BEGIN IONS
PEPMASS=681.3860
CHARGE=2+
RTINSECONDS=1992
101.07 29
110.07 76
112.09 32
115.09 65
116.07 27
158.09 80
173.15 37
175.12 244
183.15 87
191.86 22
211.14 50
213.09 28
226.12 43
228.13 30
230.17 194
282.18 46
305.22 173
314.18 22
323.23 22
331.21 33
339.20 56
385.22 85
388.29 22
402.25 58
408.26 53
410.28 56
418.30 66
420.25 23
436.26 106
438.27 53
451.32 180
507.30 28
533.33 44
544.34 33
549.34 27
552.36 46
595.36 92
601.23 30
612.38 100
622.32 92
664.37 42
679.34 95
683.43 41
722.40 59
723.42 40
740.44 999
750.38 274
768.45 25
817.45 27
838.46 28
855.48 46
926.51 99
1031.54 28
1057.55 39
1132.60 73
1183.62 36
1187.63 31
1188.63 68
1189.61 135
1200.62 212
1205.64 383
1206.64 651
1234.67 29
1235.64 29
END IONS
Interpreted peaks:
* 175.12 = y1 +R
* 331.21 = y3 +GV
* 402.25 = y4 +A
* 612.38 = y6 +PL
* 683.43 = y7 +A
* 740.44 = y8 +G
* 855.48 = y9 +D
* 926.51 = y10 +A
* 436.26 = b1 +[TMTpro]-M
* 507.30 = b2 +A
* 622.32 = b3 +D
* 679.34 = b4 +G
* 750.38 = b5 +A
* 1187.63 = b10
* 158.09 = y1-NH3
* 314.18 = y3-NH3
* 385.22 = y4-NH3
* 595.36 = y6-NH3
* 723.42 = y8-NH3
* 838.46 = y9-NH3
* 408.26 = a1
* 183.15 = internal PL-CO
* 211.14 = internal PL
* 226.12 = internal GAP
* 228.13 = internal AGV
* 282.18 = internal APL
* 339.20 = internal GAPL
* 438.27 = internal PLAGV
* 112.09 = imm(R-NH3)
* 305.22 = whole tag
Peptide call: [TMTpro]-MADGAPLAGVR
How sure: secure
PTMs: a TMTpro tag on the N-terminus
Molecular formula: C52[13C]7H101N15[15N]2O17S
Monoisotopic mass: 1360.7458 Da
Share of listed intensity explained: 53%
Bond coverage: 8 of 10
Taxon: Mus musculus
Order not fixed by the main ion series: P6-L7, G9-V10

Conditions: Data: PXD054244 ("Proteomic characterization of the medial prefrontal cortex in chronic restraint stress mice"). The sample was obtained from Mus musculus. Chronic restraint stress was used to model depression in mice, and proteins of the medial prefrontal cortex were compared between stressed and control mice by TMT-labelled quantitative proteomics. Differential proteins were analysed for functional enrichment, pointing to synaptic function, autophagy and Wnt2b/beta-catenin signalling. Experimental condition: material: medial prefrontal cortex. Digestion enzyme: trypsin. The instrument used was Orbitrap Fusion Lumos.